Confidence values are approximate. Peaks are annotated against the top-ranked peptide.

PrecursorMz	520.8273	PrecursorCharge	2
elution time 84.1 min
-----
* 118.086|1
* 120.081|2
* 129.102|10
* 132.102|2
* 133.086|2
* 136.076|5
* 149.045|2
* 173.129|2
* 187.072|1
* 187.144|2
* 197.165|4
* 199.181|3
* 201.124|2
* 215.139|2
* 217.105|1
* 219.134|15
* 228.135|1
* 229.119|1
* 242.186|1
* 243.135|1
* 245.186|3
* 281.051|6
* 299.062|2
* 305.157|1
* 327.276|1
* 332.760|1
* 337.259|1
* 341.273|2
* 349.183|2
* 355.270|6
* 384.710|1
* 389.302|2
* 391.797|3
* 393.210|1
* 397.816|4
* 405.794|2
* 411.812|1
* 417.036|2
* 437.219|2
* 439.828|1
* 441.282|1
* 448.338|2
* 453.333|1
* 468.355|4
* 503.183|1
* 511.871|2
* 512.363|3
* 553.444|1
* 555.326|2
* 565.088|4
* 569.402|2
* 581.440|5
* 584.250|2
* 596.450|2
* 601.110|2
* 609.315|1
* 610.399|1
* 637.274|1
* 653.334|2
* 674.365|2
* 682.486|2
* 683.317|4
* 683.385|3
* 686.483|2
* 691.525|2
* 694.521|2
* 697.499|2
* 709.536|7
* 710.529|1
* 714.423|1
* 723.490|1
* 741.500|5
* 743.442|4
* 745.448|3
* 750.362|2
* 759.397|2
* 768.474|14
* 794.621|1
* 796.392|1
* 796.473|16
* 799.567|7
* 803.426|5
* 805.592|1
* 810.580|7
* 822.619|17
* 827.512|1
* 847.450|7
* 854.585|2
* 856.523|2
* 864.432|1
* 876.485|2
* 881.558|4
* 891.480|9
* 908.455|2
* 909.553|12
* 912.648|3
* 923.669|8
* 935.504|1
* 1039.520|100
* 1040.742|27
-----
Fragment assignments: y1 at 132.102, b2 at 187.072, y2 at 245.186, b5 at 555.326, b6 at 683.385, y6 at 741.500, a7 at 768.474, b7 at 796.473, y7 at 854.585, a8 at 881.558, b8 at 909.553
Peptide: GEIVRQILI, 90%
PTMs: none
Precursor error: +1.0 ppm
Explained intensity: 15%
Protein match: Hexokinase HKDC1 (HKDC1, Q2TB90)
Residues: 750-758
Organism: Homo sapiens
Looks chimeric with: KIIKIIITV (2+), giving y1 at 118.086, y2 at 219.134, b2 at 242.186, b3 at 355.270, b5 at 596.450, y6 at 686.483, b6 at 709.536, y7 at 799.567, b7 at 822.619, y8 at 912.648, b8 at 923.669

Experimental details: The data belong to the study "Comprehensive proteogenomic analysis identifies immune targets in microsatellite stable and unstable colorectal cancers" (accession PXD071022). Organism: Homo sapiens. Sample details: material: primary tumor tissue (large intestine); clinical group: mucinous adenocarcinoma; extract: HLA class I peptides (W6/32 immunoprecipitation). No enzymatic digestion preceded the measurement of these peptides. Mass spectrometer: Orbitrap Ascend.